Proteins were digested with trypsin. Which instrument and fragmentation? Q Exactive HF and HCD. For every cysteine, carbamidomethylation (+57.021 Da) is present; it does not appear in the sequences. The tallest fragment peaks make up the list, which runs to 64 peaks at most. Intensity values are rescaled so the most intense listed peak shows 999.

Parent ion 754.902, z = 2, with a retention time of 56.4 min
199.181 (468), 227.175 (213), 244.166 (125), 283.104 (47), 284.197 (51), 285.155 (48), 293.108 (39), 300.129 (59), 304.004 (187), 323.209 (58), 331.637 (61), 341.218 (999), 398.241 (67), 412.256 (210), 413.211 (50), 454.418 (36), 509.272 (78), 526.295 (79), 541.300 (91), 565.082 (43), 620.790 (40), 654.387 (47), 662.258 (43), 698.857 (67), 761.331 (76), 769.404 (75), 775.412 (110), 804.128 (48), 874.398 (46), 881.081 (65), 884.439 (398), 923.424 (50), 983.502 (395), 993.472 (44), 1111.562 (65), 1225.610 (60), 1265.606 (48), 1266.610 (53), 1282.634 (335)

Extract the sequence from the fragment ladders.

A precursor at m/z 754.902 with charge 2+ means a neutral mass of 1507.789 Da.

y ions: C-terminus first, starting mass water plus a proton (19.018):
y2 244.166: +225.148 = a gap, perhaps K + P
y3 341.218: +97.052 = P
y4 412.256: +71.038 = A
y5 541.300: +129.044 = E
y6 654.387: +113.087 = L/I
y7 769.404: +115.017 = D
y8 884.439: +115.035 = D
y9 983.502: +99.063 = V
y10 1111.562: +128.060 = Q
y11 1225.610: +114.048 = N
y12 1282.634: +57.024 = G
Gap between the last y ion and the whole peptide (MH+): 226.16 = maybe L/I + L/I

Start at 1.007 (a proton) and follow the b series from the N-terminus:
b2 227.175: +226.168 = maybe L/I + L/I
b3 284.197: +57.022 = G
b4 398.241: +114.044 = N
b5 526.295: +128.054 = Q

Partial sequence: (226.168 Da)GNQVDDLEAP(225.148 Da). Read L as L or I.

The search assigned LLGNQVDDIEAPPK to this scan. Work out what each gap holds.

LL accounts for the 226.168 gap (calc. 226.168).
PK accounts for the 225.148 gap (calc. 225.148).
The peptide's calculated mass is 1507.788 Da.

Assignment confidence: near certain
Labelled peaks:
| m/z | ion |
|---|---|
| 199.18 | a2 |
| 227.18 | b2 |
| 244.17 | y2 |
| 284.20 | b3 |
| 285.16 | int LGN |
| 300.13 | int GNQ |
| 323.21 | y3-H2O |
| 341.22 | y3 |
| 398.24 | b4 |
| 412.26 | y4 |
| 509.27 | b5-NH3 |
| 526.30 | b5 |
| 541.30 | y5 |
| 654.39 | y6 |
| 769.40 | y7 |
| 884.44 | y8 |
| 983.50 | y9 |
| 1111.56 | y10 |
| 1225.61 | y11 |
| 1265.61 | y12-NH3 |
| 1266.61 | y12-NH3 iso1 |
| 1282.63 | y12 |